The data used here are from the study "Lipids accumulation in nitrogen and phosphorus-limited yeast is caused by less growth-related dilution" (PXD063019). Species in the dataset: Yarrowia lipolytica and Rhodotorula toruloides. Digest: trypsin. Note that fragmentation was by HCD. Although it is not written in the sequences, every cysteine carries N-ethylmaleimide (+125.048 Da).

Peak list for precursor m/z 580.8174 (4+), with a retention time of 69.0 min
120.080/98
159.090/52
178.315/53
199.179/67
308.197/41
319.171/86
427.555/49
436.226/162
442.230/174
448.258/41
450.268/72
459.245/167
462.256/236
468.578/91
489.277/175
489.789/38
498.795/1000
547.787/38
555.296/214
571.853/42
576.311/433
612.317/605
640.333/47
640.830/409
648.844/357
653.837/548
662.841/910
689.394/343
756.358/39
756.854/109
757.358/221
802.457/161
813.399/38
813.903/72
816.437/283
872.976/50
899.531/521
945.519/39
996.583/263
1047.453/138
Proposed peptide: RRPSEPTVWNTPPILSGLGSR
Certainty: fairly high
Mods: none
Elemental formula: C102H166N32O30
Theoretical neutral mass: 2319.2448 Da
Bonds covered: 9 of 20
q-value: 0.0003
Precursor neutral mass: 2319.240 Da
Order taken from the database: R1-V8, P13-I14, G17-L18, G19-R21
Fragment annotation: 498.80 y(10) 2+ | 662.84 b(11) 2+ | 612.32 b(10) 2+ | 653.84 b(11)-H2O 2+ | 899.53 y(9) | 576.31 y(6) | 689.39 y(7) | 816.44 b(14) 2+ | 996.58 y(10) | 462.26 b(8) 2+ | 555.30 b(9) 2+ | 489.28 y(5) | 442.23 b(11) 3+ | 319.17 y(3) | 450.27 y(9) 2+ | 159.09 imm. W | 872.98 b(15) 2+ | 308.20 int(PPI) | 489.79 y(10)-H2O 2+